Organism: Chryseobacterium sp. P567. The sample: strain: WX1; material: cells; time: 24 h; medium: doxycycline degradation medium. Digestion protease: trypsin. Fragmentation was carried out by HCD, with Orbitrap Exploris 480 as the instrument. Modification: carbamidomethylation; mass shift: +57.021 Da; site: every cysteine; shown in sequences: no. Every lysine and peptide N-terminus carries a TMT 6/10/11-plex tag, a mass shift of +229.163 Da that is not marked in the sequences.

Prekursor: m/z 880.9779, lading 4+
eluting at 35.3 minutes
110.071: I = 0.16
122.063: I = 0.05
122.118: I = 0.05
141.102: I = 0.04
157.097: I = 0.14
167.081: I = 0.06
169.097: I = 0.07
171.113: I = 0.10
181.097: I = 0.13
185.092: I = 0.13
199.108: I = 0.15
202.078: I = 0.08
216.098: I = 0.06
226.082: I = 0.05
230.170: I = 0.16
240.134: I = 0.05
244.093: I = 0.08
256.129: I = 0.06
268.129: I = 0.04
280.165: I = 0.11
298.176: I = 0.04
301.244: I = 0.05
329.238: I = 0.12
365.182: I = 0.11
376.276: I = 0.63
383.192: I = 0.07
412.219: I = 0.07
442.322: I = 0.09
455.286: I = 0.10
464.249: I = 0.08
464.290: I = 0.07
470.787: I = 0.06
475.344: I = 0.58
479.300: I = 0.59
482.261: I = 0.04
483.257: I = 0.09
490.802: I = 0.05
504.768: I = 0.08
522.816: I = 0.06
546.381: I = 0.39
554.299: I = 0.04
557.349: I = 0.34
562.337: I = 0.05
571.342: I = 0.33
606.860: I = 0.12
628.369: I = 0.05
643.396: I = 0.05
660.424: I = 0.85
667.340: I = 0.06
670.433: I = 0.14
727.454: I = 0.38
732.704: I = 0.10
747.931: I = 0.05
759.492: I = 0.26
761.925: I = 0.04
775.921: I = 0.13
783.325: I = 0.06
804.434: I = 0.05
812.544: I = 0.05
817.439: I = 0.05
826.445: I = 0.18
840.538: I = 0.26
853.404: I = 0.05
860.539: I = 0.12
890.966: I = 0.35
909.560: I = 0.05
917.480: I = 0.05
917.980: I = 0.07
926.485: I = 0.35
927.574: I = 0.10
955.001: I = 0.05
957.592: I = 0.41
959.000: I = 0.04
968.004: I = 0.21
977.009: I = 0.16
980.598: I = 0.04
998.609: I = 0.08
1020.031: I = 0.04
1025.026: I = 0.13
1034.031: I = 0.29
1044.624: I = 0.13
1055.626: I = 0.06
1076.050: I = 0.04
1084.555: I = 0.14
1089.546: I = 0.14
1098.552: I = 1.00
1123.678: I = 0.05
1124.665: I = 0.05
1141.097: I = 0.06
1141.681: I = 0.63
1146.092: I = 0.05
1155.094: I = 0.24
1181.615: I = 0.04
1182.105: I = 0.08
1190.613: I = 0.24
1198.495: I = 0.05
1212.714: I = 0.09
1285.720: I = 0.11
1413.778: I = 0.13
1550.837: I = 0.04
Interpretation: VIDLGLSAGAER(cit)HTEATN(deam)EIAPSPTVNAVK
P(correct): 99%
Monoisotopic mass: 3519.8826 Da
Precursor error: -0.0 ppm
Intensity explained: 78%
Protein: TolC family protein (EG352_11170, A0AAD1DWH2)
Observed mass: 3519.882 Da
Peak assignments: imm H at 110.071; AP-CO internal at 141.102; PS-CO internal at 157.097; PS-H2O internal at 167.081; AP internal at 169.097; LG internal at 171.113; PT-H2O internal at 181.097; PS internal at 185.092; PT internal at 199.108; SAG internal at 216.098; tag ion at 230.170; APS internal at 256.129; PTV-H2O internal at 280.165; PTV internal at 298.176; a1 at 301.244; b1 at 329.238; y1 at 376.276; PSPT internal at 383.192; PTVN internal at 412.219; b2 at 442.322; y7-NH3(2+) at 470.787; y2 at 475.344; y7(2+) at 479.300; PSPTV internal at 482.261; PTVNA internal at 483.257; y8(2+) at 522.816; y3 at 546.381; b3 at 557.349; y9-H2O(2+) at 562.337; y9(2+) at 571.342; y10(2+) at 606.860; y4-NH3 at 643.396; y4 at 660.424; b4 at 670.433; b5 at 727.454; b19(3+) at 732.704; y5 at 759.492; a6 at 812.544; b14-NH3(2+) at 817.439; b6 at 840.538; y6 at 860.539; b7-H2O at 909.560; b16-NH3(2+) at 917.480; b16-NH3(2+) isotope at 917.980; b7 at 927.574; y7 at 957.592; b17-NH3(2+) at 968.004; b8-H2O at 980.598; b8 at 998.609; b18-H2O(2+) at 1025.026; b18(2+) at 1034.031; y8 at 1044.624; b9 at 1055.626; b19-H2O(2+) at 1089.546; b19(2+) at 1098.552; y9 at 1141.681; b20-H2O(2+) at 1146.092; b20(2+) at 1155.094; b21-H2O(2+) at 1181.615; b21-NH3(2+) at 1182.105; b21(2+) at 1190.613; y10 at 1212.714